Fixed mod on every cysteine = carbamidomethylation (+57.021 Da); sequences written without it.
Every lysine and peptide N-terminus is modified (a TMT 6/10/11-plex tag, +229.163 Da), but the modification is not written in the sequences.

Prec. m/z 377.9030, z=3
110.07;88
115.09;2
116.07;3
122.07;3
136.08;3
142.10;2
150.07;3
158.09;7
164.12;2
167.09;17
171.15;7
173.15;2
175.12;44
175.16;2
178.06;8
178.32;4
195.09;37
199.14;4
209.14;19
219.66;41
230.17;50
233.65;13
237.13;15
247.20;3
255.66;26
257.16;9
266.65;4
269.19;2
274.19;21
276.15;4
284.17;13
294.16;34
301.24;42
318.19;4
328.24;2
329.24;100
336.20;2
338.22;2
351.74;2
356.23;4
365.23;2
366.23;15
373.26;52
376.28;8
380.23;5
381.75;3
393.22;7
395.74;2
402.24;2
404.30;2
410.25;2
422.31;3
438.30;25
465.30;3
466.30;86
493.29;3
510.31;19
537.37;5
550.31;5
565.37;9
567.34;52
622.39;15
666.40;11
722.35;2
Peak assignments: 175.12 = y1, 274.19 = y2, 373.26 = y3, 510.31 = y4, 255.66 = y4²⁺, 567.34 = y5, 284.17 = y5²⁺, 666.40 = y6, 402.24 = y7²⁺, 329.24 = b1, 466.30 = b2, 233.65 = b2²⁺, 565.37 = b3, 622.39 = b4, 380.23 = b5²⁺, 158.09 = y1-NH3, 257.16 = y2-NH3, 356.23 = y3-NH3, 493.29 = y4-NH3, 550.31 = y5-NH3, 301.24 = a1, 438.30 = a2, 537.37 = a3, 167.09 = int GH-CO, 171.15 = int VV-CO, 195.09 = int GH, 199.14 = int VV, 209.14 = int HV-CO, 237.13 = int HV, 294.16 = int HVG, 336.20 = int HVV, 393.22 = int VGHV, 110.07 = H immonium, 230.17 = intact tag
First choice: VHVGHVVR
Assignment confidence: 99%
Molecular formula: C48[13C]4H87N16[15N]O11 | Calculated mass: 1130.6876 Da | Intensity explained: 85% | Bond coverage: 7 of 7 | Taxon: Homo sapiens | Precursor neutral mass: 1130.687 Da | Residues whose order the peaks leave open: none

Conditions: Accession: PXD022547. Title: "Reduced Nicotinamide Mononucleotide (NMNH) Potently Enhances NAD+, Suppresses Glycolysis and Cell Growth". Derived from Homo sapiens. Conditions of this sample: material: cultured cells. Digested with trypsin. Acquisition details: instrument Orbitrap Fusion Lumos, fragmentation HCD.